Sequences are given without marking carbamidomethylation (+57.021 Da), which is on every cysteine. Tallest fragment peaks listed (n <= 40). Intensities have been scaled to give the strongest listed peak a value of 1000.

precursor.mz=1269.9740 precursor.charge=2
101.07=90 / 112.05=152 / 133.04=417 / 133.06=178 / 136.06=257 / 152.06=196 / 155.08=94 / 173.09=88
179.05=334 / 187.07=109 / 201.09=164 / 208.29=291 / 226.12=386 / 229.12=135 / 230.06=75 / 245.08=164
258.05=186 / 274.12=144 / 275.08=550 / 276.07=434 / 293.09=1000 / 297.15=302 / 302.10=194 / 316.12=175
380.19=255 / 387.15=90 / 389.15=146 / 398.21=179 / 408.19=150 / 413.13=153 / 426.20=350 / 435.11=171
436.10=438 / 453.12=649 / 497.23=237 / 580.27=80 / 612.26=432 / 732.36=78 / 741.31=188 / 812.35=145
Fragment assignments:
immonium C(cam)	133.04
b2-18	155.08
b2	173.09
y1	179.05
internal-PGA	226.12
y2-18	275.08
y2-17	276.07
y2	293.09
internal-PGAA	297.15
internal-ADD	302.10
internal-EAD	316.12
b5-18	380.19
internal-AEAD	387.15
internal-DLC	389.15
b5	398.21
internal-PGAAE	426.20
y3-18	435.11
y3-17	436.10
y3	453.12
internal-PGAAEA	497.23
b7-18	580.27
Possible sequences:
1. ATPGAAEADEAEADDEEGEDLCNC (confidence 0.60)

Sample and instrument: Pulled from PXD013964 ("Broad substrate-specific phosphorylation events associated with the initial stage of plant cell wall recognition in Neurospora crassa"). Sample source (organism): Neurospora crassa. The protein sample was treated with trypsin for digestion. The peptides were measured on Q Exactive.